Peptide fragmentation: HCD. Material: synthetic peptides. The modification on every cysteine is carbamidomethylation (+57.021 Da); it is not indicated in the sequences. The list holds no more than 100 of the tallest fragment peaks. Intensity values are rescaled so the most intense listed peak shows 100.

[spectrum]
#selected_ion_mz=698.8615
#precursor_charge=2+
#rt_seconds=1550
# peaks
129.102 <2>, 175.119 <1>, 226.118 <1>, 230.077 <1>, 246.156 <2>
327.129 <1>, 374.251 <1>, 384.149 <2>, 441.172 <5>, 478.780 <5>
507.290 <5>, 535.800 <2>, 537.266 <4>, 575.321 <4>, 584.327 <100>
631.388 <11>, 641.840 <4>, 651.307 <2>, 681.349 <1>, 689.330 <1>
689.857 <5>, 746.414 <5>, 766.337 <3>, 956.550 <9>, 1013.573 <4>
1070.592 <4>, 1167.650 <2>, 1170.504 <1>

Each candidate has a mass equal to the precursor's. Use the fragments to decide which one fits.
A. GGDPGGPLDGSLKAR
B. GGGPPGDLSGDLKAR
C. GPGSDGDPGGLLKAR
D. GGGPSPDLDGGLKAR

Candidate A. Matching b and y ions: 20 for A, 6 for B, 3 for C and 4 for D.

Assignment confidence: 99%
Assignments: 175.119 y1; 230.077 b3; 246.156 y2; 327.129 b4; 374.251 y3; 384.149 b5; 441.172 b6; 478.780 y9++; 507.290 y10++; 535.800 y11++; 537.266 PGGPLD internal; 575.321 y12-H2O++; 584.327 y12++; 631.388 y6; 641.840 y13++; 651.307 b8; 689.857 parent-H2O++; 746.414 y7; 766.337 b9; 956.550 y9; 1013.573 y10; 1070.592 y11; 1167.650 y12